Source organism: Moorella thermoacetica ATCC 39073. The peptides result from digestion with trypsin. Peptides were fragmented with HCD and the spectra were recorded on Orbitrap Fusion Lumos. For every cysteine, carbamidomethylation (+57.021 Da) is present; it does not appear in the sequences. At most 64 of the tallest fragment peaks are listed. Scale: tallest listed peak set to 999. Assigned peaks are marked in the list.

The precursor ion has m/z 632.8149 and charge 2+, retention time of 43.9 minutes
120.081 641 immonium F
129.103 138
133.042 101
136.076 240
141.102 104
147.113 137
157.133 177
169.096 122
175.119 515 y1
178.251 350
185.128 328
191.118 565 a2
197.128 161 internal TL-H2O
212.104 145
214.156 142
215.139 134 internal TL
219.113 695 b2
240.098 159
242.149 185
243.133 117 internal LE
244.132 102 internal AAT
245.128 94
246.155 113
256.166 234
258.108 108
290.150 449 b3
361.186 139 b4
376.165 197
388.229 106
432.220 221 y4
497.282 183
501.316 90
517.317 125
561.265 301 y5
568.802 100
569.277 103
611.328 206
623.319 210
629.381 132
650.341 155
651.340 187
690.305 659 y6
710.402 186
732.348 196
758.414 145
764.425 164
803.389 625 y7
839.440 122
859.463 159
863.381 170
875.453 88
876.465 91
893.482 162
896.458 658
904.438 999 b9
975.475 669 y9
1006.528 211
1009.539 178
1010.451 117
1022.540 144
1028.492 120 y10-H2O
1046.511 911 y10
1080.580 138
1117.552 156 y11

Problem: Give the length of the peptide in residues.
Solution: The peptide has 12 residues.

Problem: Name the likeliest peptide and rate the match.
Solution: FAAATLEEAGER (confident, 99%)
Probable co-eluting peptide: QEFTEQIGGVR, charge 2, m/z 632.32; its peaks: b2 258.11, y4 388.23, y5 501.32, y7 758.41, y8 859.46, y9 1006.53